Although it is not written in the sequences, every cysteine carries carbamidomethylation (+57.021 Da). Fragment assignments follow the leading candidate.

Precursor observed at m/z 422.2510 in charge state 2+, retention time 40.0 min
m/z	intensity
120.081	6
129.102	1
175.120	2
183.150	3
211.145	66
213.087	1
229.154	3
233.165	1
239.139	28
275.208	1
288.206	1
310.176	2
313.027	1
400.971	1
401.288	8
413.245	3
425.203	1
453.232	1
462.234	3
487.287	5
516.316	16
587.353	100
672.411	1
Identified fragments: {"y1": 175.120, "y2": 288.206, "y3": 401.288, "y4": 516.316, "y5": 587.353, "b2-H2O": 239.139, "b3-H2O": 310.176, "b4-H2O": 425.203, "a2": 229.154, "precursor-H2O^2": 413.245}
Likeliest peptide: [Acetyl]-TIADIIR
Certainty: 0.50
Runners-up: [Acetyl]-TLADLIR, probability 0.50

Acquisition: Species of origin: Homo sapiens. Digestion protease: trypsin. Fragmentation method: HCD.